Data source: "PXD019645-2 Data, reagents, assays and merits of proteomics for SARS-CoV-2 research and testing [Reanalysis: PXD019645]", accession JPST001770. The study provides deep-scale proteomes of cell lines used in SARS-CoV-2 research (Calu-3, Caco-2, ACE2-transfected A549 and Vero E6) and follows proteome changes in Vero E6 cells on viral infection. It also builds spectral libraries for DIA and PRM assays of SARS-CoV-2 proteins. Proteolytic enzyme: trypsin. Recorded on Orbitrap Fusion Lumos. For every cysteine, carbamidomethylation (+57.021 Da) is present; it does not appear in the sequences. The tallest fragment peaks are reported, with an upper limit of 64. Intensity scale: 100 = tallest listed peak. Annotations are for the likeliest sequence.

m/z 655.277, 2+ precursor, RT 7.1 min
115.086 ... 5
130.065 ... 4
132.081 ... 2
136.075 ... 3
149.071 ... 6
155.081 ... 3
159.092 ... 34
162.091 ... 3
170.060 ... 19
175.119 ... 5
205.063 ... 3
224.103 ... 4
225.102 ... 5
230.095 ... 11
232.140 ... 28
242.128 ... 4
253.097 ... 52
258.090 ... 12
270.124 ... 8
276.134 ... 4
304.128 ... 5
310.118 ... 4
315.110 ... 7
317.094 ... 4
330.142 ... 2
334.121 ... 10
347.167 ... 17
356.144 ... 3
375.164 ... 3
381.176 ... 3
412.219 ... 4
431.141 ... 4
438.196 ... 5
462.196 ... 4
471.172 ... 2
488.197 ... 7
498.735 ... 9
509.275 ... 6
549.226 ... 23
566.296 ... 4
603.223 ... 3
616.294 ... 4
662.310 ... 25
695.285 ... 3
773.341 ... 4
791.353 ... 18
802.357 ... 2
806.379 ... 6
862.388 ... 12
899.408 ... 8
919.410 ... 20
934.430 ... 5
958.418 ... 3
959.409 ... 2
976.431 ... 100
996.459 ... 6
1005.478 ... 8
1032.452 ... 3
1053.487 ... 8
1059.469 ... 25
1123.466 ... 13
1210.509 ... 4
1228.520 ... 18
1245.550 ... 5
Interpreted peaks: {"976.431": "y10", "159.092": "imm(W)", "232.140": "y2", "662.310": "y6", "1059.469": "y11-CH4SO", "549.226": "y5", "919.410": "y9", "791.353": "y7", "347.167": "y3", "1123.466": "y11", "862.388": "y8", "334.121": "b2", "270.124": "b2-CH4SO", "175.119": "y1", "773.341": "y7-H2O", "462.196": "y4", "958.418": "y10-H2O", "205.063": "int(M[Oxidation]G)", "330.142": "y3-NH3", "959.409": "y10-NH3"}
Candidate sequences:
1. WM[Oxidation]GGAELSDDGR, 0.99
Modifications: oxidation on M2; Elemental formula: C53H80N16O21S; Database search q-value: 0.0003; Neutral mass: 1308.539 Da